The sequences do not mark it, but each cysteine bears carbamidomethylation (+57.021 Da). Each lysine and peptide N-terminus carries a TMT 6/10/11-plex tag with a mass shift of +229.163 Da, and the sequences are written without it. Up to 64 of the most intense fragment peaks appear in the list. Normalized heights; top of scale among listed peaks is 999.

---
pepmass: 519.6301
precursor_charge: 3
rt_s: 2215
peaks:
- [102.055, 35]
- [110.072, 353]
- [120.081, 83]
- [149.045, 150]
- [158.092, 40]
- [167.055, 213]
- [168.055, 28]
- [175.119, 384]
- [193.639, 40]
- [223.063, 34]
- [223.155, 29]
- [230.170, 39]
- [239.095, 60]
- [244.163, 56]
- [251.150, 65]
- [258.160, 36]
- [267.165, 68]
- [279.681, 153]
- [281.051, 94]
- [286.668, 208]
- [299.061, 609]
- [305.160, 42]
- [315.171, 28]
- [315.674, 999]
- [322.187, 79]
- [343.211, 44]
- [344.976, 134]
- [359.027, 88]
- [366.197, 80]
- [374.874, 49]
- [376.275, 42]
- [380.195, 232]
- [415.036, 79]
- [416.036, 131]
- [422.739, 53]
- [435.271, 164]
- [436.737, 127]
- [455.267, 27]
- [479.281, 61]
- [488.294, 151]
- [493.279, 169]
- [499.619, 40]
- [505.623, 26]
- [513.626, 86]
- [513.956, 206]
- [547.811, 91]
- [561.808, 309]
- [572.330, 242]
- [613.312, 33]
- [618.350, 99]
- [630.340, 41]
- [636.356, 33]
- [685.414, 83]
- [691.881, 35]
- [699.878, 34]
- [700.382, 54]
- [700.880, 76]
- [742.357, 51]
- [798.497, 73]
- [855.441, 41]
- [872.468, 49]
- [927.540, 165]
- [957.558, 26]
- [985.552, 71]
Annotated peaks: 102.055: imm E | 110.072: imm H | 120.081: imm F | 158.092: y1-NH3 | 175.119: y1 | 193.639: b1++ | 223.155: int(LH-CO) | 230.170: intact tag | 251.150: int(LH) | 258.160: b2++ | 286.668: y4++ | 305.160: y2-NH3 | 315.674: b3++ | 322.187: y2 | 343.211: y5++ | 380.195: b4++ | 435.271: y3 | 436.737: b5++ | 455.267: y7-H2O++ | 493.279: b6++ | 513.626: prec-H2O+++ | 513.956: prec-NH3+++ | 561.808: b7++ | 572.330: y4 | 613.312: b3-NH3 | 618.350: b8++ | 630.340: b3 | 685.414: y5 | 691.881: b9++ | 742.357: b4-NH3 | 798.497: y6 | 855.441: b5-NH3 | 872.468: b5 | 927.540: y7 | 957.558: a6 | 985.552: b6
Peptide candidates:
  REDELLHLFR (prob. 99%)
Monoisotopic mass: 1555.8674 Da
Matched intensity: 64%
Bond coverage: 9 of 9
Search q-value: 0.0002
Observed mass: 1555.868 Da
Residues whose order the peaks leave open: none

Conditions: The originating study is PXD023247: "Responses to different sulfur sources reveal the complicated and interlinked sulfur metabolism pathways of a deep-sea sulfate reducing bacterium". Sample from Oceanidesulfovibrio marinus. Experimental condition: run type: fraction series; strain: CS1; material: cells. Digestion: trypsin. The spectra come from Q Exactive Plus, and fragmentation was by HCD.